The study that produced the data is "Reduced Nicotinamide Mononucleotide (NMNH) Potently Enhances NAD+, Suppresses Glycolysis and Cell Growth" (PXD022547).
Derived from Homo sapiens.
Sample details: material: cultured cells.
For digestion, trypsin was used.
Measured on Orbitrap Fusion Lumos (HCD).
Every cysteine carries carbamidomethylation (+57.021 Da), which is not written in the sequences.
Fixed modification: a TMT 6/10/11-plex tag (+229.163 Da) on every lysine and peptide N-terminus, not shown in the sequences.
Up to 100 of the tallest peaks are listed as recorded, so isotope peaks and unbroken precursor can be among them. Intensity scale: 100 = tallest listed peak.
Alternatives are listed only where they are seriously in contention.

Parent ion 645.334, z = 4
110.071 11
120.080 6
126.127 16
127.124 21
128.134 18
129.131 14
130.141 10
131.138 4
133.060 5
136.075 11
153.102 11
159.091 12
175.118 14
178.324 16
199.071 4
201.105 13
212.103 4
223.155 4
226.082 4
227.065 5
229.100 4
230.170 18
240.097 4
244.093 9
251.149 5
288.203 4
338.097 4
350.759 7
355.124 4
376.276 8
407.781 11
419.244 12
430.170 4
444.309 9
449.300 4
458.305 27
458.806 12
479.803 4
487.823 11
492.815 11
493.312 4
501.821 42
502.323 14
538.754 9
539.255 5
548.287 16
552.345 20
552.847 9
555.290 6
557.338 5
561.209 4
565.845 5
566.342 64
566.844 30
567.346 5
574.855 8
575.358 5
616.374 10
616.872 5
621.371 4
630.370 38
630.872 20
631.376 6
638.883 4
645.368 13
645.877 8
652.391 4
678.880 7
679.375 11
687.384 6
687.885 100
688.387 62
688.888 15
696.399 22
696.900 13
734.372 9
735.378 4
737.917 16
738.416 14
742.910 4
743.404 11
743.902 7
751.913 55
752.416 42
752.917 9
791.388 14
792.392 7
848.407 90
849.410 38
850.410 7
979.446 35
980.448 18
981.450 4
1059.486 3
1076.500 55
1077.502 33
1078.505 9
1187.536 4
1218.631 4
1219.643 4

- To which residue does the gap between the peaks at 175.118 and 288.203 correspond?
  The separation is 113.085, consistent with leucine or isoleucine (L/I) at residue mass 113.084.

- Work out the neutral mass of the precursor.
  2577.307 Da. Working: subtract the proton mass 1.00728 from the m/z, then multiply by 4.

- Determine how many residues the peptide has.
  18 residues long.

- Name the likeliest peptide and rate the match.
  {"LKNTSEQDQPMGGWEMIR": "firm, 99%"}

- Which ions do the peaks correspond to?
  687.885 is b8^2+, 848.407 is y7, 566.342 is b6^2+, 688.387 is b8^2+ isotope, 1076.500 is y9, 751.913 is b9^2+, 752.416 is b9^2+ isotope, 501.821 is b5^2+, 849.410 is y7 isotope, 630.370 is b7^2+, 979.446 is y8, 1077.502 is y9 isotope, 566.844 is b6^2+ isotope, 458.305 is b4^2+, 127.124 is reporter ion, 630.872 is b7^2+ isotope, 980.448 is y8 isotope, 128.134 is reporter ion, 230.170 is intact tag, 548.287 is y4, 126.127 is reporter ion, 688.888 is b8^2+ 2nd isotope, 175.118 is y1, 129.131 is reporter ion, 791.388 is y6, 502.323 is b5^2+ isotope, 201.105 is int PM-CO, 159.091 is imm(W), 458.806 is b4^2+ isotope, 419.244 is y3, 492.815 is b5-H2O^2+, 743.404 is b9-NH3^2+, 679.375 is b8-NH3^2+, 407.781 is b3^2+, 130.141 is reporter ion, 752.917 is b9^2+ 2nd isotope, 1078.505 is y9 2nd isotope, 538.754 is y9^2+, 734.372 is y5, 244.093 is int QD, 792.392 is y6 isotope, 743.902 is b9-NH3^2+ isotope, 850.410 is y7 2nd isotope, 350.759 is b2^2+, 678.880 is b8-H2O^2+, 631.376 is b7^2+ 2nd isotope, 557.338 is b6-H2O^2+, 567.346 is b6^2+ 2nd isotope, 539.255 is y9^2+ isotope, 229.100 is int PM, 981.450 is y8 2nd isotope, 493.312 is b5-H2O^2+ isotope, 131.138 is reporter ion, 621.371 is b7-H2O^2+, 288.203 is y2, 742.910 is b9-H2O^2+, 735.378 is y5 isotope, 430.170 is int GGWE, 1187.536 is y10-NH3, 449.300 is b4-H2O^2+